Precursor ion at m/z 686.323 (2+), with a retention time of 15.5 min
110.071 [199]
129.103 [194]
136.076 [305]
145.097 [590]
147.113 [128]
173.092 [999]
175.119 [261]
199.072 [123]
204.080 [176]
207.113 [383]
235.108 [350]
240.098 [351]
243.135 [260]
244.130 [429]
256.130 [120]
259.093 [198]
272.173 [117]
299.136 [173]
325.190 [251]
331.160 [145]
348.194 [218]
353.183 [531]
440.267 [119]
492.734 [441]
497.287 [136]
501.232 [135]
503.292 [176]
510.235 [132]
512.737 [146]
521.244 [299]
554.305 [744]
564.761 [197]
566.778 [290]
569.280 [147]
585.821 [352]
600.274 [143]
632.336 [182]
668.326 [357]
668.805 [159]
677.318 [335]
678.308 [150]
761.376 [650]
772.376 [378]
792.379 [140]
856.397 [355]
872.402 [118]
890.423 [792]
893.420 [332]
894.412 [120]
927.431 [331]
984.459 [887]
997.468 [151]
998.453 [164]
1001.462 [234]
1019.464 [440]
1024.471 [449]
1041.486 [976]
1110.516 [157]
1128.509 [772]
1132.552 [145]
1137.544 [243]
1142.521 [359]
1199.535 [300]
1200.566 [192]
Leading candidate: TAASGPDSMGGPAPR (prob. 0.99)
Modified residues: none
Explained intensity: 47%
Bonds covered: 10 of 14
Species: Mus musculus
Neutral mass: 1370.631 Da
Order taken from the database: T1-A2, P6-D7, S8-M9, P12-A13
What each peak is: 175.119 = y1, 272.173 = y2, 440.267 = y4, 497.287 = y5, 554.305 = y6, 772.376 = y8, 984.459 = y10, 492.734 = y10(2+), 1041.486 = y11, 521.244 = y11(2+), 1128.509 = y12, 564.761 = y12(2+), 1199.535 = y13, 173.092 = b2, 244.130 = b3, 331.160 = b4, 600.274 = b7, 668.326 = y7-NH3, 1024.471 = y11-NH3, 512.737 = y11-NH3(2+), 1110.516 = y12-H2O, 145.097 = a2, 677.318 = precursor-H2O(2+)

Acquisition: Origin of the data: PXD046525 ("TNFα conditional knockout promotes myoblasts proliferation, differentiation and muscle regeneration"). Source organism: Mus musculus. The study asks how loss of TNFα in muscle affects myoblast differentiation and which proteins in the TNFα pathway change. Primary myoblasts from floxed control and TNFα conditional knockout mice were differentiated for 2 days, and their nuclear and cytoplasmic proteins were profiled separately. Recorded for this sample: material: primary myoblasts; genotype: floxed control (Tnf flox); time: 2 days differentiation; extract: cytoplasmic protein fraction. For digestion, trypsin was used. MS/MS on Orbitrap Exploris 480, fragmentation by HCD.